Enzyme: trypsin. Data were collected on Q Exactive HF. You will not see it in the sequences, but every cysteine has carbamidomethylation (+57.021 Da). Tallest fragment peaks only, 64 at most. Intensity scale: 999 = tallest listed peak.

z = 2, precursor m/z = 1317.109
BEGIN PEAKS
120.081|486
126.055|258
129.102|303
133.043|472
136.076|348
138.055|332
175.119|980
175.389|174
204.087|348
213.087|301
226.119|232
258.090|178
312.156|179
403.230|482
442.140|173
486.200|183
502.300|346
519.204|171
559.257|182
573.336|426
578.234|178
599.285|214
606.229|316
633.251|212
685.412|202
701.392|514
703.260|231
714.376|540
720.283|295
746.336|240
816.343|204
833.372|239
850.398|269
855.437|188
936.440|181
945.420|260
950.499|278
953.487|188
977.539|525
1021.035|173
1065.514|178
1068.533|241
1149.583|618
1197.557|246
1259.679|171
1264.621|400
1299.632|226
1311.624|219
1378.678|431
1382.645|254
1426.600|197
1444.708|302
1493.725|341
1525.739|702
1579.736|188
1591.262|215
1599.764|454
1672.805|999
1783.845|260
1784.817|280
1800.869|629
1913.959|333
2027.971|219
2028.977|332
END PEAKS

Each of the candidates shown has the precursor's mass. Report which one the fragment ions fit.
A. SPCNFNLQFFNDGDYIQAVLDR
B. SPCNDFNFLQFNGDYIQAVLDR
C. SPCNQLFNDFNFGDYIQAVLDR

The peptide is SPCNFNLQFFNDGDYIQAVLDR (A).

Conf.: high
Fragment assignments:
- imm F, 120.08
- imm C(cam), 133.04
- imm Y, 136.08
- y1, 175.12
- internal-PC, 258.09
- y3, 403.23
- b4-NH3, 442.14
- y4, 502.30
- internal-PCNF, 519.20
- y5, 573.34
- b5, 606.23
- internal-PCNFN, 633.25
- y6, 701.39
- b6-NH3, 703.26
- b6, 720.28
- internal-PCNFNL, 746.34
- b7-NH3, 816.34
- b7, 833.37
- y8, 977.54
- y10, 1149.58
- y11, 1264.62
- y12, 1378.68
- y13, 1525.74
- y14, 1672.81
- y15-NH3, 1783.85
- y15, 1800.87
- y16, 1913.96
- y17, 2027.97
- y17 M+1, 2028.98